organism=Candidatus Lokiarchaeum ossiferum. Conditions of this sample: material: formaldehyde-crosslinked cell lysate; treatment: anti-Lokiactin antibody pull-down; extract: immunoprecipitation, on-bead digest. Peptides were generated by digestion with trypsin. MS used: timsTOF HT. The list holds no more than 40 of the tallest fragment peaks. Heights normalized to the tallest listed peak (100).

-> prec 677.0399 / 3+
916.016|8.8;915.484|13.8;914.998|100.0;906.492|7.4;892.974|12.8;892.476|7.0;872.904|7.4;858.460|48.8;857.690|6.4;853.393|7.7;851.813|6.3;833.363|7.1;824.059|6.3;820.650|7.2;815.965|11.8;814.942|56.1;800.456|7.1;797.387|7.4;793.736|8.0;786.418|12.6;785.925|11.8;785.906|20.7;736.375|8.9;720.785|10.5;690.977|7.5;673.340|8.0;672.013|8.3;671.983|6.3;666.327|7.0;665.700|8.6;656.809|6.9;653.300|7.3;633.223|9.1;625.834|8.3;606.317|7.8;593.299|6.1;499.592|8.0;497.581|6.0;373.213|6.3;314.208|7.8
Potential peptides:
* TVISPNPHISLNQVGVPEK (uncertain, 60%)
Observed mass: 2028.098 Da
Peak identities:
  914.998 y17²⁺
  814.942 y15²⁺
  858.460 y16²⁺
  314.208 b3
  906.492 y17-NH3²⁺
  373.213 y3